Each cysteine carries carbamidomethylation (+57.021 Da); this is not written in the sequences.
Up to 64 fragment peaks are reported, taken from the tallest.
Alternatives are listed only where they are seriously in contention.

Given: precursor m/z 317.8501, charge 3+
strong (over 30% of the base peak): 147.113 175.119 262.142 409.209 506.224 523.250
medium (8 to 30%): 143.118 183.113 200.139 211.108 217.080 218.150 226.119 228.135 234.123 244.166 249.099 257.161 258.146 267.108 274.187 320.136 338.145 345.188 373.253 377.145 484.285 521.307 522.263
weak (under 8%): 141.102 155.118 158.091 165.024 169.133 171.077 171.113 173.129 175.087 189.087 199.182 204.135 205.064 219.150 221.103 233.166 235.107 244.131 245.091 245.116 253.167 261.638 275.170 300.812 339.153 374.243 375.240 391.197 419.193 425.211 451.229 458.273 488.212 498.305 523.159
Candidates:
1. EHALQVVR | 99%
Modifications: none
Elemental formula: C41H70N14O12
Precursor mass error: -1.4 ppm
Explained intensity: 20%
Backbone bonds with an ion: 6 of 7
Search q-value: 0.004
Taxon: Rattus norvegicus
Matched peaks: 158.09 -> y1-NH3 | 175.12 -> y1 | 226.12 -> b4^2 | 249.10 -> b2-H2O | 257.16 -> y2-NH3 | 267.11 -> b2 | 274.19 -> y2 | 320.14 -> b3-H2O | 338.15 -> b3 | 373.25 -> y3 | 451.23 -> b4 | 484.29 -> y4-NH3

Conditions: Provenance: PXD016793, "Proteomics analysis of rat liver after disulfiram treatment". The sample comes from Rattus norvegicus. Experimental condition: strain: Sprague-Dawley; material: liver; treatment: none (standard diet alone); dose: 0 mg/kg body weight; medium: standard diet; time: 12 weeks. Proteolytic enzyme: trypsin. The fragmentation method was HCD, and the measurements were made on Q Exactive.